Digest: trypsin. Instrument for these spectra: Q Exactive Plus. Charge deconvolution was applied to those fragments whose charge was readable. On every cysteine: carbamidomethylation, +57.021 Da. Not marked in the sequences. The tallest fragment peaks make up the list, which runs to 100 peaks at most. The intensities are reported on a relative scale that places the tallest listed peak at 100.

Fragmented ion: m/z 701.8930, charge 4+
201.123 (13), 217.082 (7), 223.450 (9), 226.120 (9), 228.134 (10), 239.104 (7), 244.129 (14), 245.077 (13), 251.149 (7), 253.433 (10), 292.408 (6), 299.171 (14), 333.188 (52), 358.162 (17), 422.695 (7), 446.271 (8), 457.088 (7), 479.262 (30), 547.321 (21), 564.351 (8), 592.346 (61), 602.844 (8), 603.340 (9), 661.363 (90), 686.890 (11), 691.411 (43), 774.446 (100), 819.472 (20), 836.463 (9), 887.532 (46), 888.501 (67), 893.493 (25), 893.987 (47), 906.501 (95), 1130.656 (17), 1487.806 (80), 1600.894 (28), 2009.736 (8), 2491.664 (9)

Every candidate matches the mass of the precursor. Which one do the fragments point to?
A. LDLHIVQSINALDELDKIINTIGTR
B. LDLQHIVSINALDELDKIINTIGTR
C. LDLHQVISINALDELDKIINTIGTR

A, namely LDLHIVQSINALDELDKIINTIGTR.

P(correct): 0.99
Peaks accounted for:
ion	m/z
a2+	201.123
int. DE-CO	217.082
int. VQ	228.134
int. DK	244.129
int. DE	245.077
int. LH	251.149
int. INA	299.171
y3+	333.188
int. LDE	358.162
y4+	446.271
b4+	479.262
y5+	547.321
a5+	564.351
b5+	592.346
b11++	602.844
y6+	661.363
y12++	686.890
b6+	691.411
y7+	774.446
b7+	819.472
y15++	836.463
y8+	887.532
b8-H2O+	888.501
y16++	893.493
y16++ isotope	893.987
b8+	906.501
y10+	1130.656
y13+	1487.806
y14+	1600.894